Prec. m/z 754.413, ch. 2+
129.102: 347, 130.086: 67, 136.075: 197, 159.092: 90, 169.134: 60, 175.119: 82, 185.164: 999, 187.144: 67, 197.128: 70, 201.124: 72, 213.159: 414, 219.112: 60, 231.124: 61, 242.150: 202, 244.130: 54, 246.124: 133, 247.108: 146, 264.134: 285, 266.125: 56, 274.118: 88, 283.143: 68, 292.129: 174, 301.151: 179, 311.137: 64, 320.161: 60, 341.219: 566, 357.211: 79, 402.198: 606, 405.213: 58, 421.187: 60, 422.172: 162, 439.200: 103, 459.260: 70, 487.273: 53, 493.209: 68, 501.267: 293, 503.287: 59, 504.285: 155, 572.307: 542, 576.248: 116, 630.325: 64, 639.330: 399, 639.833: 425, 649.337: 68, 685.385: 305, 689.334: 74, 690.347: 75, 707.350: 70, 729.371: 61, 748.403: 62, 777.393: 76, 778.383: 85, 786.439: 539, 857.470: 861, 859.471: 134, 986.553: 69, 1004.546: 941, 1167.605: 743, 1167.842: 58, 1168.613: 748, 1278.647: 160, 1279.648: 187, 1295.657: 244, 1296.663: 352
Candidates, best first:
  VIQYFATIAVTGD[Dehydrated]K [85%]
  something else [15%]
PTMs: dehydration on D13; Elemental formula: C71H110N16O20; Share of listed intensity explained: 83%; Observed mass: 1506.811 Da; Order not shown by the fragments: V1-I2, D13-K14
Marked peaks: {"244.130": "y(2)", "301.151": "y(3)", "402.198": "y(4)", "501.267": "y(5)", "572.307": "y(6)", "685.385": "y(7)", "786.439": "y(8)", "857.470": "y(9)", "1004.546": "y(10)", "1167.605": "y(11)", "1295.657": "y(12)", "213.159": "b(2)", "341.219": "b(3)", "504.285": "b(4)", "129.102": "y(1)-H2O", "130.086": "y(1)-NH3", "283.143": "y(3)-H2O", "1278.647": "y(12)-NH3", "639.330": "y(12)-H2O²⁺", "639.833": "y(12)-NH3²⁺", "185.164": "a(2)", "201.124": "VT internal", "219.112": "FA internal", "242.150": "IQ internal", "264.134": "QY-CO internal", "292.129": "QY internal", "311.137": "YF internal", "320.161": "FAT internal", "357.211": "ATIA internal", "405.213": "IQY internal", "439.200": "QYF internal", "136.075": "imm(Y)", "1168.613": "y(11) isotope", "1279.648": "y(12)-NH3 isotope", "1296.663": "y(12) isotope"}

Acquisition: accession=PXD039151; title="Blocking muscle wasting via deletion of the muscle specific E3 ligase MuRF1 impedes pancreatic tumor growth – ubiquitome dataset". The material is from Mus musculus. Tibialis anterior muscles pooled per group (3-6 mice), proteins extracted and trypsin digested, diGly (K-ε-GG) peptides enriched with the PTMScan Ubiquitin Remnant Motif kit, LC-MS/MS on Orbitrap Fusion Lumos. Sample conditions: material: tibialis anterior muscle (pooled); extract: diGly (K-ε-GG) ubiquitin remnant peptide enrichment. Proteolysis: trypsin. Acquisition details: instrument Orbitrap Fusion Lumos, fragmentation HCD.